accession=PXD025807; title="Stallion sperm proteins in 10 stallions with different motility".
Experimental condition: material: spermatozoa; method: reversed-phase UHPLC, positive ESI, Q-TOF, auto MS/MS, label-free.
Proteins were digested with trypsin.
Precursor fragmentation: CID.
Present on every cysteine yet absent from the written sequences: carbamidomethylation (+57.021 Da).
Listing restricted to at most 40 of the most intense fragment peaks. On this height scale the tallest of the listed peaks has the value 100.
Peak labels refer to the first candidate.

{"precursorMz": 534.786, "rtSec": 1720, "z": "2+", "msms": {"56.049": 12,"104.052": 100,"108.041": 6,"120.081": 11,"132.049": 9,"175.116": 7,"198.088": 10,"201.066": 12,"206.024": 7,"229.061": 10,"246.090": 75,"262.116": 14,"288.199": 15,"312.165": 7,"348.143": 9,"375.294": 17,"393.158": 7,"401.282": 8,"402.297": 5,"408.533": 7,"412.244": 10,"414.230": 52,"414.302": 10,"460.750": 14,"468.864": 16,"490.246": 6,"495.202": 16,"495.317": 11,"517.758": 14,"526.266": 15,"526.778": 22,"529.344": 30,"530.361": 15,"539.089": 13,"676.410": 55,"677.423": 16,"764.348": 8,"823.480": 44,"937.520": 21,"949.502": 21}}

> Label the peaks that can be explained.
104.05 immonium M; 246.09 b2+; 676.41 y5+; 823.48 y6+; 529.34 y4+; 937.52 y7+; 288.20 y2+; 526.27 precursor-NH3++; 262.12 internal-NF; 460.75 y7-NH3++; 120.08 immonium F; 412.24 y6++; 229.06 b2-NH3+; 764.35 b6-NH3+; 401.28 y3+; 175.12 y1+; 393.16 b3+

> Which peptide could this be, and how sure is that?
MNFFQLLR
P(correct): 0.99
Lower-ranked matches: none

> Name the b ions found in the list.
b2 and b3.